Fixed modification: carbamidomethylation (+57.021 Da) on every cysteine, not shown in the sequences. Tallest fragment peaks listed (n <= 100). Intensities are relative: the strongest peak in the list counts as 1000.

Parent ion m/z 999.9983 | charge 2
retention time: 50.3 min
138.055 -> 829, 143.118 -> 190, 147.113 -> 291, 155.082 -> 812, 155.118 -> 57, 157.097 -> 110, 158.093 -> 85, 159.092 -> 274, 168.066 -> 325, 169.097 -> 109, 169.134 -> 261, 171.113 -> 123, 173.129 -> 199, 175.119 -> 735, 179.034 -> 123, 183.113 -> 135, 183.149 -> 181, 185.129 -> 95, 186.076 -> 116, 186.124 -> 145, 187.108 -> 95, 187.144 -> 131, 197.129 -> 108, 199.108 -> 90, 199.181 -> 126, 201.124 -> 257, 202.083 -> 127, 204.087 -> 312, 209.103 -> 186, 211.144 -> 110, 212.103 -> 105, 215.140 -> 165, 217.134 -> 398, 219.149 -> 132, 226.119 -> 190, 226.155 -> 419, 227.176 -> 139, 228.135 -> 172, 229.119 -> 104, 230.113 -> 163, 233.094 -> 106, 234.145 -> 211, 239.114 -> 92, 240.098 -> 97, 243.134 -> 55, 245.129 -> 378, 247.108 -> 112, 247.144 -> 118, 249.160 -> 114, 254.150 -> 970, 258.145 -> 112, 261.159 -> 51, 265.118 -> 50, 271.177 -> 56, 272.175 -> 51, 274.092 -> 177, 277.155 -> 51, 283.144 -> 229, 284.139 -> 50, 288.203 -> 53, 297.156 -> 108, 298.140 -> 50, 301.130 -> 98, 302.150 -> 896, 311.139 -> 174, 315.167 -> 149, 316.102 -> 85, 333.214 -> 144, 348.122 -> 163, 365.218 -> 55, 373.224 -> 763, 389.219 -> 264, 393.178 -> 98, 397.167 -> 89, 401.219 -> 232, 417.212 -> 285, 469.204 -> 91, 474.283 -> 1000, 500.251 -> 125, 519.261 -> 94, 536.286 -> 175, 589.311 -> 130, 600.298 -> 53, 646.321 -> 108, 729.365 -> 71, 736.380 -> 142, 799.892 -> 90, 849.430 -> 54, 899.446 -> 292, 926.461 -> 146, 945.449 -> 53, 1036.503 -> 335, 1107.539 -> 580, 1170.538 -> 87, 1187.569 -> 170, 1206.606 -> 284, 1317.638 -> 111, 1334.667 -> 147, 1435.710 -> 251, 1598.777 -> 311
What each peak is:
- y1-NH3, 158.09
- imm W, 159.09
- y1, 175.12
- a2, 217.13
- b2, 245.13
- int PGV, 254.15
- y2-NH3, 271.18
- b3-H2O, 284.14
- y2, 288.20
- b3, 302.15
- a4, 373.22
- int YTQ, 393.18
- b4, 401.22
- int PGVY, 417.21
- y3, 474.28
- y4, 589.31
- int PGVYTQ, 646.32
- y5, 736.38
- y12++, 799.89
- y13++, 849.43
- y6, 899.45
- y15++, 926.46
- y7, 1036.50
- y8, 1107.54
- y9, 1206.61
- y10-NH3, 1317.64
- y10, 1334.67
- y11, 1435.71
- y12, 1598.78
Interpretation: FPGVYTQVAHYFDWIR - confident, 99%
Mass error: +1.6 ppm
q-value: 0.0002
Order taken from the database: none

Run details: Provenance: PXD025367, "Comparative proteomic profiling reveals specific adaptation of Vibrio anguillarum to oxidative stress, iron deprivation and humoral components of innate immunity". Cultures in LB with 2% salt (LBs20) at 25°C harvested at several OD600 values or grown in M9va with salmon serum; pellet and secretome separated, bead homogenization, TCA precipitation, trypsin digestion, nanoLC-MS/MS on Ultimate 3000 with Q Exactive. Experimental condition: organism: Vibrio anguillarum. Enzyme: trypsin. Mass spectrometer Q Exactive, fragmentation HCD.